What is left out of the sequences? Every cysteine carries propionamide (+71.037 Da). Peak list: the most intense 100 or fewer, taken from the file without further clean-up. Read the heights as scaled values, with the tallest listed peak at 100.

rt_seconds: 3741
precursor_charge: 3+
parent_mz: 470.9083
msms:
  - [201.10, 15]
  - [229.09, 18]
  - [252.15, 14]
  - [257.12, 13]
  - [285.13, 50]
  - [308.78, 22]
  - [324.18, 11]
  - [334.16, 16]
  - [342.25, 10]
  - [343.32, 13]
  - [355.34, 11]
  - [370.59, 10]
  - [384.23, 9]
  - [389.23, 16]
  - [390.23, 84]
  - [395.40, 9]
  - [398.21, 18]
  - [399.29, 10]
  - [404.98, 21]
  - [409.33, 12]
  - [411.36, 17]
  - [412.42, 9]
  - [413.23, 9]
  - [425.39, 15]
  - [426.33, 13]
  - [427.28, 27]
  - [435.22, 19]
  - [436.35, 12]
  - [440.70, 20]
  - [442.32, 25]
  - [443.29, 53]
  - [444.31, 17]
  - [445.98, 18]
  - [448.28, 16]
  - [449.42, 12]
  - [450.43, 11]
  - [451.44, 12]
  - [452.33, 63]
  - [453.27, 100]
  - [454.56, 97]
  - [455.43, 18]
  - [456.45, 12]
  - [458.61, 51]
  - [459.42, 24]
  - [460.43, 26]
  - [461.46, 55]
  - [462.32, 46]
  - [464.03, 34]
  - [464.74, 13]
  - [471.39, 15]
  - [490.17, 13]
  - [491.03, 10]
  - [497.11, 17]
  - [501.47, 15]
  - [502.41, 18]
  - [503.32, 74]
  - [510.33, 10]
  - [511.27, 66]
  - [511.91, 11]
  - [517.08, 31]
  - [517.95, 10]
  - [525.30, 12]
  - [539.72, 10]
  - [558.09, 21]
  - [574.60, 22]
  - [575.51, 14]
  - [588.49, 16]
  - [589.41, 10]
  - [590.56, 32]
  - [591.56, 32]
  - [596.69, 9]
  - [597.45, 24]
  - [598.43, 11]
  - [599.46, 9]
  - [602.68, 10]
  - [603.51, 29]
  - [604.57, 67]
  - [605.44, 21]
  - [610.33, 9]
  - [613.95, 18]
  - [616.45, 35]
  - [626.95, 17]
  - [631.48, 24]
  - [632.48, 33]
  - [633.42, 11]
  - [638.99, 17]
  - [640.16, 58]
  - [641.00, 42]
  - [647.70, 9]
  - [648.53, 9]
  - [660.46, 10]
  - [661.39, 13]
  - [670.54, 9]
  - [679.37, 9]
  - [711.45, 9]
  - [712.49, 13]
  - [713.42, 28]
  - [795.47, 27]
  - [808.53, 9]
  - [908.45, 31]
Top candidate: TKADESYLIGEGK (confidence 98%)
Modifications: none | Elemental formula: C61H99N15O23 | Calculated mass: 1409.7038 Da | Mass error: -0.5 ppm | Bond coverage: 4 of 12 | Organism: Clostridioides difficile | Measured neutral mass: 1409.703 Da
Ions assigned:
- y6++, 308.78
- y4, 390.23
- b7++ or b4-H2O, 398.21
- y5, 503.32
- b9++, 511.27
- b11++, 604.57
- y6, 616.45
- b7, 795.47
- b8, 908.45

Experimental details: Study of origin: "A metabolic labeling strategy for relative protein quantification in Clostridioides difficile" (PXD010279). Source organism: Clostridioides difficile 630. Conditions of this sample: strain: 630Δerm; material: cells; extract: cytosolic protein fraction; medium: brain heart infusion (BHI) complex medium; time: late exponential phase; internal standard: 15N-labelled cells grown on 15N-CDCM. Peptides were produced with trypsin as the protease. Acquisition: CID on LTQ Orbitrap Velos. Fragment m/z values are accurate only to about 0.5.